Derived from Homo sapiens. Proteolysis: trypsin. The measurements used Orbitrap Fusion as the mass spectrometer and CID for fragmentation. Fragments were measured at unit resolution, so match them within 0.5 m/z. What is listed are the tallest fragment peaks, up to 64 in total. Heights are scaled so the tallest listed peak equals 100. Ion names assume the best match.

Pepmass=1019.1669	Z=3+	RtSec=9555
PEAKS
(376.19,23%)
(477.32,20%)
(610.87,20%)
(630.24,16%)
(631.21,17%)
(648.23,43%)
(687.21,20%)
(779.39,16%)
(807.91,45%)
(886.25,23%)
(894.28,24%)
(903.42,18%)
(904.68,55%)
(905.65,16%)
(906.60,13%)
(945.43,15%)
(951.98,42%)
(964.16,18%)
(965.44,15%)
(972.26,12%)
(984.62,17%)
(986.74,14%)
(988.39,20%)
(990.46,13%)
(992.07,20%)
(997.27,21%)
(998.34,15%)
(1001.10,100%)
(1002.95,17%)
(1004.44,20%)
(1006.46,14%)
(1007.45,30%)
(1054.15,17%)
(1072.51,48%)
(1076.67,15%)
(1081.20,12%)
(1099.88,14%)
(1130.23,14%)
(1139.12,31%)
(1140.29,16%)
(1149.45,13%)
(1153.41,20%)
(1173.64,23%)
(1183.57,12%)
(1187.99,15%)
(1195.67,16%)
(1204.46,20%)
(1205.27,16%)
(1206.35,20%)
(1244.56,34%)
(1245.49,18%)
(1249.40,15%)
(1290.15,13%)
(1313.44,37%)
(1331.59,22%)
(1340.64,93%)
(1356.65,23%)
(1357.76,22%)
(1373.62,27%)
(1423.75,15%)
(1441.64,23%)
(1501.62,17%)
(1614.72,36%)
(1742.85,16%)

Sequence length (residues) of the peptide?
22 residues long.

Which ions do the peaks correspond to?
376.19 → y1 +K(tmt)
477.32 → y2 +T
648.23 → y4 +GN
779.39 → y5 +M
894.28 → y6 +D
1153.41 → y8 +MQ
1313.44 → y9 +C(cam)
1441.64 → y10 +Q
1149.45 → y17^2+
886.25 → b6
1072.51 → b7 +W
1173.64 → b8 +T
1244.56 → b9 +A
1373.62 → b10 +E
1501.62 → b11 +Q
1614.72 → b12 +I
807.91 → b12^2+
1742.85 → b13 +Q
951.98 → b14^2+ +C(cam)
1139.12 → b17^2+ +MQD
1204.46 → b18^2+ +M
1290.15 → b20^2+ +GN
1340.64 → b21^2+ +T
630.24 → y4-18
631.21 → y4-17
1004.44 → y7-18
1356.65 → b10-17
1130.23 → b17-18^2+
1195.67 → b18-18^2+
1331.59 → b21-18^2+
1245.49 → b9 13C
1357.76 → b10-17 13C

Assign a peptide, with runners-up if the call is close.
(tmt)-SVNLDQWTAEQIQC(cam)MQDMGNTK(tmt) - 0.99

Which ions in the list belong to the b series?
b6, b7, b8, b9, b10, b11, b12, b13, b14, b17, b18, b20 and b21.

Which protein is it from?
Stromal membrane-associated protein 1 (SMAP1, Q8IYB5), residues 72 to 93.